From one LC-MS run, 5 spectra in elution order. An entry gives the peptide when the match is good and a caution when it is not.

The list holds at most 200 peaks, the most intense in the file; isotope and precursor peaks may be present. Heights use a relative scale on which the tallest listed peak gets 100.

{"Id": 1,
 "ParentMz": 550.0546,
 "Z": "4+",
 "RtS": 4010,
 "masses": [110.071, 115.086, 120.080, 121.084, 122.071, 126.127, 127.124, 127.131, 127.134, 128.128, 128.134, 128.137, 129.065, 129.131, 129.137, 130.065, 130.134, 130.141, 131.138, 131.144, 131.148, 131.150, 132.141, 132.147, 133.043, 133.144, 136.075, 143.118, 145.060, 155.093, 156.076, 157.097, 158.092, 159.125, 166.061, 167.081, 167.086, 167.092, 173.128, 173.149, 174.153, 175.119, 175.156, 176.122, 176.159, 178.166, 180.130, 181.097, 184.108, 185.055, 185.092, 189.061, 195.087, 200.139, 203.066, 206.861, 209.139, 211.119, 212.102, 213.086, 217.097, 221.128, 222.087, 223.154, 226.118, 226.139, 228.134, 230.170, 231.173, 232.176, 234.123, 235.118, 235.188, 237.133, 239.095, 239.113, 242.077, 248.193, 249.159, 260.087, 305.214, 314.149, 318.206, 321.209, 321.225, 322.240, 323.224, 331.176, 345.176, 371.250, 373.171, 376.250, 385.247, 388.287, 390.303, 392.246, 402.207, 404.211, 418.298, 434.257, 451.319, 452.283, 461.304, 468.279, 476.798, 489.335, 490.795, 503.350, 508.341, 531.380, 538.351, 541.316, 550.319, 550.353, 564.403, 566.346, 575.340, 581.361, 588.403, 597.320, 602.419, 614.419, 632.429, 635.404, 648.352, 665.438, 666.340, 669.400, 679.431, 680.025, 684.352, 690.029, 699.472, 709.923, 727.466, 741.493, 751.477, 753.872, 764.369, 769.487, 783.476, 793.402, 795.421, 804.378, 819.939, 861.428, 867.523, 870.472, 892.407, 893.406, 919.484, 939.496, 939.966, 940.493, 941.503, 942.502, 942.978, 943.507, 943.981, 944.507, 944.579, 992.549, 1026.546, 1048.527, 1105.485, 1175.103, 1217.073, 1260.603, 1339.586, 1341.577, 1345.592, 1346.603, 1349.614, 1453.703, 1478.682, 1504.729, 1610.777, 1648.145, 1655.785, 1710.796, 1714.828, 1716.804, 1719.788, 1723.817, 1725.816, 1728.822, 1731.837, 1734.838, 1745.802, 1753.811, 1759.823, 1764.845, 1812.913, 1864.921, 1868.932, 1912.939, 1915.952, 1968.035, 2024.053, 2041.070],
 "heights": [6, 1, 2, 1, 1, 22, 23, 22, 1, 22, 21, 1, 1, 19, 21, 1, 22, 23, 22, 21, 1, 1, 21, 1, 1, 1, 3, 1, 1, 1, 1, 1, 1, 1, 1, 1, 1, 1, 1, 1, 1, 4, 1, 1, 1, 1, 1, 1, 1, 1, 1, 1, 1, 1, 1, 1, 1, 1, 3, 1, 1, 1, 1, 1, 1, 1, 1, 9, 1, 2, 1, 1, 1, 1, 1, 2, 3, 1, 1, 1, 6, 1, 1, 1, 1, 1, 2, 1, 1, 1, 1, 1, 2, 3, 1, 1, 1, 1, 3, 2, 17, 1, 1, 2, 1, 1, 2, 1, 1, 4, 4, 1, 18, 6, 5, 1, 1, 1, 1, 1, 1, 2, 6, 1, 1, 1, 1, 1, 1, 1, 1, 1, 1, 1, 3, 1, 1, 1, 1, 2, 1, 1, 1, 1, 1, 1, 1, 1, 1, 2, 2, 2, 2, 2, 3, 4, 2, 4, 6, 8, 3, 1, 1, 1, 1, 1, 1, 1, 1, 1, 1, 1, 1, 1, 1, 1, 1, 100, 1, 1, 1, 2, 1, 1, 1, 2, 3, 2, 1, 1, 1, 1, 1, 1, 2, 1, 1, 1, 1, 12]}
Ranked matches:
1) [+304.2071]-EAK[+304.2071]PDELMDSK[+304.2071], carrying a sodium ion in place of a proton (+21.982 Da) at an undetermined site, 0.40
Precursor neutral mass: 2196.189 Da
Fragment matches: {"451.319": "y1", "538.351": "y2", "919.484": "y5", "1048.527": "y6", "1260.603": "y8", "434.257": "b1", "575.340": "b5²⁺", "305.214": "tag ion", "126.127": "reporter ion", "127.124": "reporter ion", "127.131": "reporter ion", "127.134": "reporter ion", "128.128": "reporter ion", "128.134": "reporter ion", "128.137": "reporter ion", "129.131": "reporter ion", "129.137": "reporter ion", "130.134": "reporter ion", "130.141": "reporter ion", "131.138": "reporter ion", "131.144": "reporter ion", "131.148": "reporter ion", "131.150": "reporter ion", "132.141": "reporter ion", "132.147": "reporter ion", "133.144": "reporter ion"}

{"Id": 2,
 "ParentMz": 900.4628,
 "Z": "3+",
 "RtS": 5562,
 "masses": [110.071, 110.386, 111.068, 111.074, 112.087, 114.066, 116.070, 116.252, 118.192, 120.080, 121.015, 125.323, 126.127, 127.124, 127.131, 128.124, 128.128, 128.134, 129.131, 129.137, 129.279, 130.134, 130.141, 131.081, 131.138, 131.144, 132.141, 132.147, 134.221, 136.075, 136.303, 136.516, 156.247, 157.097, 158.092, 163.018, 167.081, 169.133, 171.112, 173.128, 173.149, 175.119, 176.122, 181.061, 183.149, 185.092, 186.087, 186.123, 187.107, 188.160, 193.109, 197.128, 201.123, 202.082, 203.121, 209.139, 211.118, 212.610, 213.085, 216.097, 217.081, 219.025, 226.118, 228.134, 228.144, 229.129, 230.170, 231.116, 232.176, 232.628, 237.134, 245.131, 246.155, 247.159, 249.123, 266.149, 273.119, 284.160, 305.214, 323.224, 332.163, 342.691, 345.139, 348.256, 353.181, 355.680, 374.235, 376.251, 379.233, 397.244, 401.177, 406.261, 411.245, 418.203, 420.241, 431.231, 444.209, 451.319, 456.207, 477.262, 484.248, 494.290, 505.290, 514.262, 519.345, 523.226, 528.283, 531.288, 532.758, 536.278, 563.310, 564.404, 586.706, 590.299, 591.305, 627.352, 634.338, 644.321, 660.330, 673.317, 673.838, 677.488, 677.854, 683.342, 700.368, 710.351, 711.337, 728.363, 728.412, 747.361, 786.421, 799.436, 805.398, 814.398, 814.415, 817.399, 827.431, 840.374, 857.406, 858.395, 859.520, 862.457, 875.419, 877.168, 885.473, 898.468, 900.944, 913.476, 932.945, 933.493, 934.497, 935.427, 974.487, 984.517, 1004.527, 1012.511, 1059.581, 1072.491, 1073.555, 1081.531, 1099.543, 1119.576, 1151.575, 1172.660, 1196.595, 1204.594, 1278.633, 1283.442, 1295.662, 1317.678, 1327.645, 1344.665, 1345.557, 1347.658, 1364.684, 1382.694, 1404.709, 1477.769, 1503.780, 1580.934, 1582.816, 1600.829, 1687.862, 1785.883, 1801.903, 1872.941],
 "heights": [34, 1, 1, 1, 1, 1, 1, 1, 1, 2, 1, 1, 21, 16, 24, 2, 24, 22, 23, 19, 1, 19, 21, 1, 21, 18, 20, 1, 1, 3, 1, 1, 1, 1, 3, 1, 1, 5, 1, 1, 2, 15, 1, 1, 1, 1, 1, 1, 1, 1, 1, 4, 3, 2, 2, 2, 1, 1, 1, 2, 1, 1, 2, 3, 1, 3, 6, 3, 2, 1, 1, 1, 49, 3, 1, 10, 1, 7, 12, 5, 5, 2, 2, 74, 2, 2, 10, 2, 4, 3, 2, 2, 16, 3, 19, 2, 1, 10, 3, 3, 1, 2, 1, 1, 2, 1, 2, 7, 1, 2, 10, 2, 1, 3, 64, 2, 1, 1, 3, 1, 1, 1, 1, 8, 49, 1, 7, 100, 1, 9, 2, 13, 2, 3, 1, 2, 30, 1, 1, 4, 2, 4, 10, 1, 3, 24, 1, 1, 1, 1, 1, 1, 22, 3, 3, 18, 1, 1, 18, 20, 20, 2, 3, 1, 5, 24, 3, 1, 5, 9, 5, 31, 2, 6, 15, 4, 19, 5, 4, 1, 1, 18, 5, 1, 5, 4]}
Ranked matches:
1) [+304.2071]-N[+0.9840]GNHVANSPVSIMVVQSEIGDAR, 0.99
Modifications: a TMTpro tag on the N-terminus and deamidation on N1 | Mass error: -0.1 ppm | Protein: Filamin-B (Flnb, Q80X90) | Organism: Mus musculus | Precursor neutral mass: 2698.367 Da
Fragment matches: {"175.119": "y1", "246.155": "y2", "418.203": "y4", "531.288": "y5", "266.149": "y5²⁺", "660.330": "y6", "747.361": "y7", "875.419": "y8", "974.487": "y9", "1073.555": "y10", "1204.594": "y11", "1317.678": "y12", "1404.709": "y13", "1503.780": "y14", "1600.829": "y15", "1687.862": "y16", "1801.903": "y17", "1872.941": "y18", "420.241": "b1", "477.262": "b2", "591.305": "b3", "728.363": "b4", "827.431": "b5", "898.468": "b6", "1012.511": "b7", "1099.543": "b8", "1196.595": "b9", "1295.662": "b10", "1382.694": "b11", "158.092": "y1-NH3", "228.144": "y2-H2O", "229.129": "y2-NH3", "401.177": "y4-NH3", "514.262": "y5-NH3", "857.406": "y8-H2O", "858.395": "y8-NH3", "1582.816": "y15-H2O", "710.351": "b4-H2O", "711.337": "b4-NH3", "355.680": "b4-H2O²⁺", "1081.531": "b8-H2O", "1278.633": "b10-NH3", "1364.684": "b11-H2O", "683.342": "b11-NH3²⁺", "1477.769": "b12-H2O", "805.398": "b13-NH3²⁺", "563.310": "a3", "700.368": "a4", "799.436": "a5", "984.517": "a7", "157.097": "int. SP-CO", "167.081": "int. SP-H2O", "169.133": "int. PV-CO", "171.112": "int. VA", "173.128": "int. SI-CO", "185.092": "int. SP", "186.087": "int. AN", "187.107": "int. VS", "197.128": "int. PV", "201.123": "int. SI", "202.082": "int. NS", "203.121": "int. MV-CO", "209.139": "int. HV-CO", "216.097": "int. QS", "217.081": "int. SE", "228.134": "int. VQ", "231.116": "int. MV", "237.134": "int. HV", "245.131": "int. IM", "273.119": "int. ANS", "284.160": "int. SPV", "332.163": "int. SIM", "345.139": "int. QSE", "397.244": "int. PVSI", "431.231": "int. VSIM", "444.209": "int. VQSE", "528.283": "int. PVSIM", "627.352": "int. PVSIMV", "110.071": "H immonium", "112.087": "R-NH3 immonium", "305.214": "tag ion", "126.127": "reporter ion", "127.124": "reporter ion", "127.131": "reporter ion", "128.124": "reporter ion", "128.128": "reporter ion", "128.134": "reporter ion", "129.131": "reporter ion", "129.137": "reporter ion", "130.134": "reporter ion", "130.141": "reporter ion", "131.138": "reporter ion", "131.144": "reporter ion", "132.141": "reporter ion", "132.147": "reporter ion", "111.074": "H immonium iso1", "176.122": "y1 iso1", "247.159": "y2 iso1"}

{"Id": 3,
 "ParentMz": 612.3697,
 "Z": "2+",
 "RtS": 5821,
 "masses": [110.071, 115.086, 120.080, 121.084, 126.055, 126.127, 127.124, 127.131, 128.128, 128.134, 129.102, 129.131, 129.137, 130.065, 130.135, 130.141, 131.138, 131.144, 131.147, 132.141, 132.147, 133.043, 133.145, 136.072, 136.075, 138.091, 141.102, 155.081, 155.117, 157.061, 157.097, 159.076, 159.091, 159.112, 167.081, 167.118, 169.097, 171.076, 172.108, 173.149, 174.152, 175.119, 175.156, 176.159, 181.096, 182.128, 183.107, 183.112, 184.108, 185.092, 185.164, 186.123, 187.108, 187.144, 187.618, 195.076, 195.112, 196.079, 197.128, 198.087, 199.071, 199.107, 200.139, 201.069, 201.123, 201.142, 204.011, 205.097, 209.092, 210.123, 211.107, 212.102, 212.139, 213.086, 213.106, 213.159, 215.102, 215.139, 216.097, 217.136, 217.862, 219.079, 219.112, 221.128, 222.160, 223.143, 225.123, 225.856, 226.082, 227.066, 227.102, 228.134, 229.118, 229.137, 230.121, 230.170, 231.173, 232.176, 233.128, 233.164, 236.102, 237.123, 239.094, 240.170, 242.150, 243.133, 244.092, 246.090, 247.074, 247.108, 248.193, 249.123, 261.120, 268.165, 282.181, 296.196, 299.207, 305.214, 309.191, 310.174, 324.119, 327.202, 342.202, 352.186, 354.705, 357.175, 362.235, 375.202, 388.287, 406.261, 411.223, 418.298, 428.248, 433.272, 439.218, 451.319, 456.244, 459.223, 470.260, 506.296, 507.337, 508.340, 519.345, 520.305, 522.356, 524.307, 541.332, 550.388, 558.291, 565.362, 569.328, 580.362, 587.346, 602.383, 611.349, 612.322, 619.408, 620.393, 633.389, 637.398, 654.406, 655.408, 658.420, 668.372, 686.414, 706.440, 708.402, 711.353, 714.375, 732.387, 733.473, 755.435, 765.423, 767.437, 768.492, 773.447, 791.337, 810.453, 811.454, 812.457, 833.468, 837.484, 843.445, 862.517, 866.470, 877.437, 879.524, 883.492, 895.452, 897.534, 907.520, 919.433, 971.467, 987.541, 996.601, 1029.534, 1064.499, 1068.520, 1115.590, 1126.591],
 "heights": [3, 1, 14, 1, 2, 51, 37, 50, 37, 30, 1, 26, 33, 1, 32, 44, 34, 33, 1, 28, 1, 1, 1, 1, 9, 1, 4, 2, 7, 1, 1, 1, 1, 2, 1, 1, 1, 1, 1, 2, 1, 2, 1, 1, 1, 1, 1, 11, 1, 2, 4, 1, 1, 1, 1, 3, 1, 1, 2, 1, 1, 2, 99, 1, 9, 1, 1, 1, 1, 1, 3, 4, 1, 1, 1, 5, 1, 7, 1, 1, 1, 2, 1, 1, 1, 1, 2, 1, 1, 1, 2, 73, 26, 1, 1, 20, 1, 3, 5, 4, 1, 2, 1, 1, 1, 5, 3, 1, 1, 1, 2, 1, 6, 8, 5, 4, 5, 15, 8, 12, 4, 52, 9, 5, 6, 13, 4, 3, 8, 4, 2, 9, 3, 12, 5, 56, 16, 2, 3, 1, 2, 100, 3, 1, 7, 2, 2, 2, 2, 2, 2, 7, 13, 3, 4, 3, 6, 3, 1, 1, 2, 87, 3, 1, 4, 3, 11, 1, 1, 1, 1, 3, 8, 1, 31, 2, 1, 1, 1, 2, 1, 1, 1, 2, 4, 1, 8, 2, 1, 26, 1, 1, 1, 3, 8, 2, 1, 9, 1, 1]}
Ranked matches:
1) NLVELFGK[+304.2071], 0.99
Modifications: a TMTpro tag on K8 | Mass error: +0.2 ppm | Protein: Integral membrane protein 2A (Itm2a, Q61500) | Organism: Mus musculus | Precursor neutral mass: 1222.725 Da
Fragment matches: {"451.319": "y1", "508.340": "y2", "655.408": "y3", "768.492": "y4", "897.534": "y5", "996.601": "y6", "228.134": "b2", "327.202": "b3", "456.244": "b4", "569.328": "b5", "637.398": "y3-H2O", "879.524": "y5-H2O", "210.123": "b2-H2O", "211.107": "b2-NH3", "309.191": "b3-H2O", "310.174": "b3-NH3", "439.218": "b4-NH3", "200.139": "a2", "299.207": "a3", "428.248": "a4", "541.332": "a5", "185.164": "int. LV-CO", "201.123": "int. VE-CO", "205.097": "int. FG", "213.159": "int. LV", "215.139": "int. EL-CO", "225.123": "int. EL-H2O", "229.118": "int. VE", "243.133": "int. EL", "342.202": "int. LVE", "120.080": "F immonium", "305.214": "tag ion", "126.127": "reporter ion", "127.124": "reporter ion", "127.131": "reporter ion", "128.128": "reporter ion", "128.134": "reporter ion", "129.131": "reporter ion", "129.137": "reporter ion", "130.135": "reporter ion", "130.141": "reporter ion", "131.138": "reporter ion", "131.144": "reporter ion", "131.147": "reporter ion", "132.141": "reporter ion", "132.147": "reporter ion", "133.145": "reporter ion", "121.084": "F immonium iso1", "201.142": "a2 iso1", "229.137": "b2 iso1", "230.121": "int. VE iso1"}

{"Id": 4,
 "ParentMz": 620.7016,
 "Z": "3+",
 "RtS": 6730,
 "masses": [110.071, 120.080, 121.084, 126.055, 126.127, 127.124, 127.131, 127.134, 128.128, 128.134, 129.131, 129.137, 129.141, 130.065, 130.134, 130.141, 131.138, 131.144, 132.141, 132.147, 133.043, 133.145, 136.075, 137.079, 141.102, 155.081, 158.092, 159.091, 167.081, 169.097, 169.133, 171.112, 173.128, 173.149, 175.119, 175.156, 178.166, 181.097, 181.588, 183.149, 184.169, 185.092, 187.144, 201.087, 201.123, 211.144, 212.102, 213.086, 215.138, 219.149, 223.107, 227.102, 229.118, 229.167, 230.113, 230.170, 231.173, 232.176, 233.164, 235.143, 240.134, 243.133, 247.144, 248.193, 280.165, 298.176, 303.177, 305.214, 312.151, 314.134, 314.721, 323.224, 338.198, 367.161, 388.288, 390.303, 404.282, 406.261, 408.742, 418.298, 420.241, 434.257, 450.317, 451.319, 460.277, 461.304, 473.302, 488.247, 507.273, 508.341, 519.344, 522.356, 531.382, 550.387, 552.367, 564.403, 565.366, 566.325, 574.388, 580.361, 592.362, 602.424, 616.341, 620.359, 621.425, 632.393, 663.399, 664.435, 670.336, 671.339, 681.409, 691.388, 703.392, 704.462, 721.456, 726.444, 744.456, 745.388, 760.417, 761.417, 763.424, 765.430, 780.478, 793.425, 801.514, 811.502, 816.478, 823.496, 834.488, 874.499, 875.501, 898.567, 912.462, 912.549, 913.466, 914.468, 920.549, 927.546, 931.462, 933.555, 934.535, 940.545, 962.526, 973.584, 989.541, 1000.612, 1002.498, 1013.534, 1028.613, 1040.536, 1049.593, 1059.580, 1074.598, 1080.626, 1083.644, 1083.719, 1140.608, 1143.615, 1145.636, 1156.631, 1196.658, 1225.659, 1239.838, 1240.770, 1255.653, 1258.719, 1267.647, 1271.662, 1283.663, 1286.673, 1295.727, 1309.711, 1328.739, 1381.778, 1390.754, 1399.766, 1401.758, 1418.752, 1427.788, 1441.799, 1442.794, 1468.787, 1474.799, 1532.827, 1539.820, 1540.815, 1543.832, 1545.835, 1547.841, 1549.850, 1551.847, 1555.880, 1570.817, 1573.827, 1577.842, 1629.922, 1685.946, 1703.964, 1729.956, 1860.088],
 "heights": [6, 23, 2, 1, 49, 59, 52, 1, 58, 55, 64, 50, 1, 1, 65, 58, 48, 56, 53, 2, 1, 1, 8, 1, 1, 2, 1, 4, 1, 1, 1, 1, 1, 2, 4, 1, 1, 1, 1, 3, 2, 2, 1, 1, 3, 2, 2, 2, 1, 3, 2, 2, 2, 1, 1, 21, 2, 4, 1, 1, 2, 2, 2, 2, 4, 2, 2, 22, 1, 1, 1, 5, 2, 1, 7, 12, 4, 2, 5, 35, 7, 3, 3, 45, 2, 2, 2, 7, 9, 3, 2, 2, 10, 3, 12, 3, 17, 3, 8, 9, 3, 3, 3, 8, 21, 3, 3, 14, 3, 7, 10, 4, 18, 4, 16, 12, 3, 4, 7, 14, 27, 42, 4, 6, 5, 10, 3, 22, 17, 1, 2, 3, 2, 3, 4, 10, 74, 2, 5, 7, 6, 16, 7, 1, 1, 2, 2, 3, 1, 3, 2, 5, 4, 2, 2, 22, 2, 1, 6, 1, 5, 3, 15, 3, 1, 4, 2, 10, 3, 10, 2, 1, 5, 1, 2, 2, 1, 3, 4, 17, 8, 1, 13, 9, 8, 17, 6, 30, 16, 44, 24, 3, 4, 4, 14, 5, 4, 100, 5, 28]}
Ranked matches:
1) [+304.2071]-IFVFEPPPGVK[+304.2071] with a sodium ion in place of a proton (+21.982 Da); the site is not settled, 0.90
Protein: Cytoplasmic dynein 1 heavy chain 1 (Dync1h1, Q9JHU4) | Organism: Mus musculus | Precursor neutral mass: 1859.083 Da
Fragment matches: {"451.319": "y1", "550.387": "y2", "704.462": "y4", "801.514": "y5", "898.567": "y6", "1049.593": "y7", "1196.658": "y8", "1295.727": "y9", "418.298": "b1", "565.366": "b2", "664.435": "b3", "811.502": "b4", "962.526": "b5", "1059.580": "b6", "1156.631": "b7", "390.303": "a1", "934.535": "a5", "1860.088": "precursor", "120.080": "F immonium", "305.214": "tag ion", "126.127": "reporter ion", "127.124": "reporter ion", "127.131": "reporter ion", "127.134": "reporter ion", "128.128": "reporter ion", "128.134": "reporter ion", "129.131": "reporter ion", "129.137": "reporter ion", "129.141": "reporter ion", "130.134": "reporter ion", "130.141": "reporter ion", "131.138": "reporter ion", "131.144": "reporter ion", "132.141": "reporter ion", "132.147": "reporter ion", "133.145": "reporter ion", "121.084": "F immonium iso1"}

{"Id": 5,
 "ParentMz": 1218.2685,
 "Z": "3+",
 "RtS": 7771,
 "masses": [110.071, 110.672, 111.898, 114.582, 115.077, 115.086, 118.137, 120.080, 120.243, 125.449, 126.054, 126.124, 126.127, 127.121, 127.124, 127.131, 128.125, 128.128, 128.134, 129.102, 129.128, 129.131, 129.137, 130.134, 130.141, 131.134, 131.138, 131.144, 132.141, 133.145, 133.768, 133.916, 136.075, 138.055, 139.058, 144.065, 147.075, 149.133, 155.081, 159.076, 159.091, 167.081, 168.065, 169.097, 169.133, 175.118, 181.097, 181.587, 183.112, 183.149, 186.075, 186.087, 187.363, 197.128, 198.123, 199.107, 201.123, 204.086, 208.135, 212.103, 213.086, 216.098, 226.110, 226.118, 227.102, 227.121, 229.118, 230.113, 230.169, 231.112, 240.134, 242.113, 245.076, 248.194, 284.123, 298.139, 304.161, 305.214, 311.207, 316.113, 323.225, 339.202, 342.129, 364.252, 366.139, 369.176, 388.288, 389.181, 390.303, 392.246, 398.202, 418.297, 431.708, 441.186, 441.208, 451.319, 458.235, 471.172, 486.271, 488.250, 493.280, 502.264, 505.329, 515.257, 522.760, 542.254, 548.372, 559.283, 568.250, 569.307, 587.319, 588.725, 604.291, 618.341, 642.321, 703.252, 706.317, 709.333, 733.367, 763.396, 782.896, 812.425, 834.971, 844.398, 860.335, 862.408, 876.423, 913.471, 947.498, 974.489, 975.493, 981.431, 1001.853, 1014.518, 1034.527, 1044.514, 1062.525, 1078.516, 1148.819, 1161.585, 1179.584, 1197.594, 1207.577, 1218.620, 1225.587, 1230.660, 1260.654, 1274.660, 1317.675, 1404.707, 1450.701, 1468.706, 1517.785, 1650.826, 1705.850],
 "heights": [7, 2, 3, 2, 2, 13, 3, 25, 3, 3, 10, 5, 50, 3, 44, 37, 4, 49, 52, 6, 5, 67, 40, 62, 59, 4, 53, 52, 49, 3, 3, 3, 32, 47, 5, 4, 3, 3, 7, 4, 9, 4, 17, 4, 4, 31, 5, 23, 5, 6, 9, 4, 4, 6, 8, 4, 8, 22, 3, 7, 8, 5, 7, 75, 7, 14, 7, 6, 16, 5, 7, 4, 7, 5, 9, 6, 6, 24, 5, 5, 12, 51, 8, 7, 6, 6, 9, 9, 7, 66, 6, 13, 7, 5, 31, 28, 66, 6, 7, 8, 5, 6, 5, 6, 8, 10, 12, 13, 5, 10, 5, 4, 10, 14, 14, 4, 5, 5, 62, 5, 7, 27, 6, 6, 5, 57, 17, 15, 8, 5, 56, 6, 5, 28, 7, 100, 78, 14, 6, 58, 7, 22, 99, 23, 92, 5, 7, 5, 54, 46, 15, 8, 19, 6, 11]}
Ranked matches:
1) [+304.2071]-SPEDELSYPQLFTAGMLSGVFTTGIM[+15.9949]TPGER selected as M+1, 0.98
Modifications: a TMTpro tag on the N-terminus and oxidation on M26 | Protein: Mitochondrial carnitine/acylcarnitine carrier protein (Slc25a20, Q9Z2Z6) | Organism: Mus musculus | Precursor neutral mass: 3651.784 Da (M+1 peak)
Fragment matches: {"175.118": "y1", "304.161": "y2", "181.097": "y3²⁺", "458.235": "y4", "559.283": "y5", "706.317": "y6", "876.423": "y8", "1078.516": "y10", "1468.706": "y14", "392.246": "b1", "618.341": "b3", "733.367": "b4", "862.408": "b5", "975.493": "b6", "1062.525": "b7", "1225.587": "b8", "1450.701": "b10", "441.208": "y4-NH3", "542.254": "y5-NH3", "642.321": "y6-CH4SO", "812.425": "y8-CH4SO", "913.471": "y9-CH4SO", "1014.518": "y10-CH4SO", "1161.585": "y11-CH4SO", "604.291": "y11-H2O²⁺", "1260.654": "y12-CH4SO", "1317.675": "y13-CH4SO", "1404.707": "y14-CH4SO", "1517.785": "y15-CH4SO", "1705.850": "y17-CH4SO", "844.398": "b5-H2O", "1044.514": "b7-H2O", "1207.577": "b8-H2O", "364.252": "a1", "947.498": "a6", "1034.527": "a7", "1197.594": "a8", "155.081": "int. PG", "159.076": "int. TG", "183.112": "int. LS-H2O", "198.123": "int. PQ-CO", "199.107": "int. TP", "201.123": "int. LS", "212.103": "int. TAG-H2O", "226.118": "int. PQ", "227.102": "int. PE", "230.113": "int. TAG", "245.076": "int. ED", "284.123": "int. PGE", "339.202": "int. PQL", "342.129": "int. PED", "389.181": "int. YPQ", "471.172": "int. PEDE", "486.271": "int. PQLF", "502.264": "int. YPQL", "587.319": "int. PQLFT", "120.080": "F immonium", "136.075": "Y immonium", "305.214": "tag ion", "126.124": "reporter ion", "126.127": "reporter ion", "127.121": "reporter ion", "127.124": "reporter ion", "127.131": "reporter ion", "128.125": "reporter ion", "128.128": "reporter ion", "128.134": "reporter ion", "129.128": "reporter ion", "129.131": "reporter ion", "129.137": "reporter ion", "130.134": "reporter ion", "130.141": "reporter ion", "131.134": "reporter ion", "131.138": "reporter ion", "131.144": "reporter ion", "132.141": "reporter ion", "133.145": "reporter ion", "227.121": "int. PQ iso1"}

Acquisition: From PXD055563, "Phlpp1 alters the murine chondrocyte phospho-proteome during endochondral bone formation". The sample was prepared from Mus musculus. Proteins were proteolysed with trypsin. Source instrument: Orbitrap Fusion Lumos.